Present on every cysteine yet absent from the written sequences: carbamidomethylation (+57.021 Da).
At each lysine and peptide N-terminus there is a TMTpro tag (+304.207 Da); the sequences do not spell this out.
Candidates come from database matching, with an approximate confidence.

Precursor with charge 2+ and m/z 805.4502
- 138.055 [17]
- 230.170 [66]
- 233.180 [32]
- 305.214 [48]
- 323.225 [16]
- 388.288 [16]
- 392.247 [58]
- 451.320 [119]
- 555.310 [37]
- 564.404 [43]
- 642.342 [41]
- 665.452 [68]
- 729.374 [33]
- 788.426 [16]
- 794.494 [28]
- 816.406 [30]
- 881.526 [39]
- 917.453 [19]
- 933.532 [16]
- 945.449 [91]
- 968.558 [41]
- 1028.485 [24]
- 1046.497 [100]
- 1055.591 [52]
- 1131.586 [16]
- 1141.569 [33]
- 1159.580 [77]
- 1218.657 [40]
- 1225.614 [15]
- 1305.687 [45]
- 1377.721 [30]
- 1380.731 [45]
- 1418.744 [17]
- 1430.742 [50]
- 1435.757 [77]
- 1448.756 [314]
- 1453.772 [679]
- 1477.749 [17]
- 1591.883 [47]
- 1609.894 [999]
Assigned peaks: 451.320 (y1 +K); 564.404 (y2 +L); 665.452 (y3 +T); 794.494 (y4 +E); 881.526 (y5 +S); 968.558 (y6 +S); 1055.591 (y7 +S); 1218.657 (y8 +Y); 392.247 (b1 +S); 555.310 (b2 +Y); 642.342 (b3 +S); 729.374 (b4 +S); 816.406 (b5 +S); 945.449 (b6 +E); 1046.497 (b7 +T); 1159.580 (b8 +L); 1028.485 (b7-H2O); 1141.569 (b8-H2O); 917.453 (a6); 1131.586 (a8); 1609.894 (parent); 305.214 (whole tag)
Ranking: {"SYSSSETLK": "99%"}
Theoretical neutral mass: 1608.8856 Da
Error: +0.2 ppm
Intensity explained: 57%
Cleavages seen: 8 of 8
Neutral mass: 1608.886 Da

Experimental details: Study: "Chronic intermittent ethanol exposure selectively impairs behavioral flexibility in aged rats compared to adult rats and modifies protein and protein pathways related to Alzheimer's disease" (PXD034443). Organism(s): Rattus norvegicus. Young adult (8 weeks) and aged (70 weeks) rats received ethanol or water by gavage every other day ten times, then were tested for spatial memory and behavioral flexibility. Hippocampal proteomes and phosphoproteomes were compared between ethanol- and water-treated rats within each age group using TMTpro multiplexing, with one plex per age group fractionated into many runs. Experimental condition: material: hippocampus; time: young adult (8 weeks old at start); tmt mix: ethanol gavage and water gavage rats; fraction: 1. Peptides were generated by digestion with trypsin. Which instrument? Q Exactive HF.